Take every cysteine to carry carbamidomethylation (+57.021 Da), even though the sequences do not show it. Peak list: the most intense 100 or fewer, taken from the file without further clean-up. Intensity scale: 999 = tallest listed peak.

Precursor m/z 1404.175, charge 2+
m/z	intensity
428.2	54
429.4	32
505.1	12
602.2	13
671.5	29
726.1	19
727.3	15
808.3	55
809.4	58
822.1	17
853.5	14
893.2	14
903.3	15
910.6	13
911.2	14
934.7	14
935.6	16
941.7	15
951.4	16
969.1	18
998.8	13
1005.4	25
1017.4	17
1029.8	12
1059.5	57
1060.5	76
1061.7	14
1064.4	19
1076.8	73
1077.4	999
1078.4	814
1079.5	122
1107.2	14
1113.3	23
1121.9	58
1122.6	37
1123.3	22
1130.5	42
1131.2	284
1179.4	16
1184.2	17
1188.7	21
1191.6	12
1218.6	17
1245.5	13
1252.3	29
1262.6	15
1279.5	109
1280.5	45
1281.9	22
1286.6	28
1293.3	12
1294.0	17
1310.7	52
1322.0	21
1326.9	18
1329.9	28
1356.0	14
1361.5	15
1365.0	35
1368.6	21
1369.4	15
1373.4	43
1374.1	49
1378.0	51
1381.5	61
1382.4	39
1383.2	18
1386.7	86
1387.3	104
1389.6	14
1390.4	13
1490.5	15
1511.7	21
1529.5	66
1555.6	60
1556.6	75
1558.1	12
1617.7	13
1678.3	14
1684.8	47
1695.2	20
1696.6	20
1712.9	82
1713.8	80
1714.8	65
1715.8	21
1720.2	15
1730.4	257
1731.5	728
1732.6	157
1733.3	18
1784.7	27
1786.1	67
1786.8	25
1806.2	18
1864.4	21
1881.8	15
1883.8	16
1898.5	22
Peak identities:
| m/z | ion |
|---|---|
| 428.2 | y4 |
| 808.3 | y7 |
| 1077.4 | y10 |
| 1279.5 | y12 |
| 1555.6 | y14 |
| 1784.7 | y16 |
| 1130.5 | y20++ |
| 1059.5 | y10-H2O |
| 1060.5 | y10-NH3 |
| 1005.4 | b9-H2O |
| 1511.7 | b13-NH3 |
| 1712.9 | b15-H2O |
| 1061.7 | y10-NH3 isotope |
| 1078.4 | y10 isotope |
| 1280.5 | y12 isotope |
| 1713.8 | b15-H2O isotope |
Best match: STLMDTLFNTKFESDPATHNEPGVR [0.90]
Molecular formula: C121H187N33O42S; Theoretical neutral mass: 2806.3232 Da; Explained intensity: 41%; Backbone bonds with an ion: 7 of 24; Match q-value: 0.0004; Taxon: Homo sapiens; Residues whose order the peaks leave open: S1-D5, T6-N9, T10-K11, F12-E13, S14-D15, P16-T18, H19-E21, P22-R25

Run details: Origin (species): Homo sapiens. Sample details: material: cultured cells; health: colorectal cancer; mixed cell lines: SW480 (non-metastatic) and SW620 (metastatic). The protein sample was treated with trypsin for digestion. Instrument for these spectra: LTQ Orbitrap Velos. Expect fragment mass errors of up to 0.5 m/z.